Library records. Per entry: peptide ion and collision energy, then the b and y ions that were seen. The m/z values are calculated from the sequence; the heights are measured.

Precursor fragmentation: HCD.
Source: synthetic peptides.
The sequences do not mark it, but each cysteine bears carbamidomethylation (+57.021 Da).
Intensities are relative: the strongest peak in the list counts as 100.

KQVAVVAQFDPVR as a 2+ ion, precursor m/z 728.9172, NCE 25
356.229   29 = b3;
371.240   100 = y3;
427.266   14 = b4;
526.335   29 = b5;
625.403   29 = b6;
761.394   14 = y6;
832.431   57 = y7;
931.500   71 = y8;
1030.568   29 = y9;
1086.594   57 = b10;
1101.605   57 = y10;
1200.674   57 = y11;
1328.732   29 = y12

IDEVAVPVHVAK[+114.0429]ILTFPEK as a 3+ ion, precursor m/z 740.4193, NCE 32
147.113   13 = y1;
229.118   93 = b2;
276.155   4 = y2;
358.161   73 = b3;
373.208   100 = y3;
457.229   10 = b4;
520.277   22 = y4;
528.266   8 = b5;
621.324   16 = y5;
698.901   45 = y11 2+;
734.408   15 = y6;
748.435   5 = y12 2+;
796.962   70 = y13 2+;
846.496   19 = y14 2+;
847.492   24 = y7;
882.014   18 = y15 2+;
931.549   8 = y16 2+;
996.070   4 = y17 2+;
1053.583   6 = y18 2+;
1089.630   7 = y8;
1160.667   24 = y9;
1259.736   14 = y10;
1396.795   7 = y11;
1592.916   11 = y13

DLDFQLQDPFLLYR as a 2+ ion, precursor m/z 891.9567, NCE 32
175.119   8 = y1;
229.118   18 = b2;
338.182   17 = y2;
344.145   45 = b3;
451.266   14 = y3;
491.214   9 = b4;
564.350   5 = y4;
619.272   9 = b5;
711.419   2 = y5;
732.356   8 = b6;
808.472   100 = y6;
923.499   26 = y7;
1051.557   38 = y8;
1164.641   39 = y9;
1292.700   13 = y10;
1439.768   2 = y11;
1554.795   2 = y12

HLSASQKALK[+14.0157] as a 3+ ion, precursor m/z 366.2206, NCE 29
161.128   42 = y1;
173.128   4 = y3 2+;
237.176   5 = y4 2+;
251.150   74 = b2;
274.213   37 = y2;
338.182   20 = b3;
344.721   5 = y6 2+;
345.250   100 = y3;
380.240   4 = y7 2+;
409.219   27 = b4;
423.756   28 = y8 2+;
473.345   45 = y4;
480.298   15 = y9 2+;
496.251   16 = b5;
601.403   5 = y5;
624.310   5 = b6;
688.435   17 = y6;
759.472   6 = y7;
846.504   8 = y8

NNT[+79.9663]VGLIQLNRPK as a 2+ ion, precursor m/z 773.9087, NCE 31
147.113   3 = y1;
229.093   11 = b2;
244.166   10 = y2;
400.267   4 = y3;
410.107   13 = b3;
434.772   2 = y7 2+;
491.314   2 = y8 2+;
509.176   1 = b4;
514.310   10 = y4;
519.825   6 = y9 2+;
566.197   3 = b5;
569.359   12 = y10 2+;
627.394   15 = y5;
755.452   38 = y6;
868.536   31 = y7;
981.620   12 = y8;
1038.642   100 = y9;
1137.710   24 = y10;
1303.652   2 = b11

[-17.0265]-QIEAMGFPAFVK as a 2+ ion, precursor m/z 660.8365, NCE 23
147.113   28 = y1;
225.123   8 = b2;
246.181   14 = y2;
354.166   36 = b3;
393.250   4 = y3;
425.203   88 = b4;
484.257   4 = y9 2+;
556.244   14 = b5;
561.340   47 = y5;
613.265   24 = b6;
708.408   14 = y6;
760.333   7 = b7;
765.429   100 = y7;
896.470   29 = y8;
967.507   6 = y9

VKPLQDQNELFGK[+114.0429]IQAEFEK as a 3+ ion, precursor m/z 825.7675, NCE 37
147.113   53 = y1;
228.171   46 = b2;
276.155   38 = y2;
423.224   78 = y3;
552.266   43 = y4;
623.304   97 = y5;
751.362   96 = y6;
864.446   100 = y7;
923.495   16 = b8;
1052.537   25 = b9;
1106.584   20 = y8;
1163.605   77 = y9;
1165.621   24 = b10;
1310.674   57 = y10;
1312.690   14 = b11;
1423.758   17 = y11